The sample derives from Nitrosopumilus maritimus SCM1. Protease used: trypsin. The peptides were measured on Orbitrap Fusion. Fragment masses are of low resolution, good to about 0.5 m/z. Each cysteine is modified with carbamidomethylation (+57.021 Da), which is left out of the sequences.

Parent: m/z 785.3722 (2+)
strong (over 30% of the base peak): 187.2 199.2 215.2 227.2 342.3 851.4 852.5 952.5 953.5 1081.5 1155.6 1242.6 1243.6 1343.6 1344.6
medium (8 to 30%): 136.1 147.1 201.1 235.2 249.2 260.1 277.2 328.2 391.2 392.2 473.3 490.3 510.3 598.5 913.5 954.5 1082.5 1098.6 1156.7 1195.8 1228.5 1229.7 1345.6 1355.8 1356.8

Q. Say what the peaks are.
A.
y1: 147.1
y4: 510.3
y7: 851.4
y8: 952.5
y9: 1081.5
y10: 1228.5
y11: 1343.6
b2: 227.2
b3: 342.3
a2: 199.2
y7+i: 852.5
y8+i: 953.5
y9+i: 1082.5
y10+i: 1229.7
y11+i: 1344.6

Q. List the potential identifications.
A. LLDFETPEDFESK, probability 99%

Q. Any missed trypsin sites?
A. The peptide contains none.

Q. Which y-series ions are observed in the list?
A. y1, y4, y7, y8, y9, y10 and y11.

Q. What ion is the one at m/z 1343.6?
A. For m/z 1343.6, the assignment is y11: the last 11 residues (DFETPEDFESK), charge 1+.

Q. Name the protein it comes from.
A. Transcriptional regulator, ArsR family (Nmar_0785, A9A5H0), residues 98 to 110.